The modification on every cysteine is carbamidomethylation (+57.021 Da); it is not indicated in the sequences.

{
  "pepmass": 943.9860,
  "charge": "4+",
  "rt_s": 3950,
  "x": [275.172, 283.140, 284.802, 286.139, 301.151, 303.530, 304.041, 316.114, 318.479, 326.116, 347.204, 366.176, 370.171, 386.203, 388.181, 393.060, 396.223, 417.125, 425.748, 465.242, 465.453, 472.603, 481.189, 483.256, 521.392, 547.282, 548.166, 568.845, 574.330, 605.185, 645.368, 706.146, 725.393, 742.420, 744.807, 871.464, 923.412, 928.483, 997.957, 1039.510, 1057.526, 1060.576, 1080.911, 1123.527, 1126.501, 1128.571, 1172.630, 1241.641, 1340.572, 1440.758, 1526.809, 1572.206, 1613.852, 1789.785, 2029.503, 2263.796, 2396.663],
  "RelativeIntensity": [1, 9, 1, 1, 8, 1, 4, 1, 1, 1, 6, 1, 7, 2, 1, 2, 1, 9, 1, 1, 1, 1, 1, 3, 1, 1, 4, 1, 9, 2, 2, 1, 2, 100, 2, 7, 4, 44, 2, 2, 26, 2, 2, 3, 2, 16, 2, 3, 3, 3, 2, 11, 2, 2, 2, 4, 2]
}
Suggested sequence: NSVSIDGIDSSGPPQFVVHPVGQLTIAEGEPANITAR
Probability: 90%
Precursor error: +2.1 ppm; Intensity explained: 73%; Bond coverage: 11 of 36; Observed mass: 3771.915 Da
Assigned peaks:
347.204 → y3
574.330 → y5
645.368 → y6
742.420 → y7
871.464 → y8
928.483 → y9
1057.526 → y10
1128.571 → y11
1241.641 → y12
301.151 → b3
388.181 → b4
725.393 → y7-NH3
1039.510 → y10-H2O
283.140 → b3-H2O
370.171 → b4-H2O
483.256 → b5-H2O
286.139 → int. IDG
316.114 → int. EGE
396.223 → int. PANI

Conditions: Organism(s): Schistosoma mansoni. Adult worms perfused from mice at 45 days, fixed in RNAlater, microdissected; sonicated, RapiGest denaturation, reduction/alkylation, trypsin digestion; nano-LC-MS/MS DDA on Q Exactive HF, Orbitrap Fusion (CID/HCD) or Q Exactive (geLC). Proteins were digested with trypsin.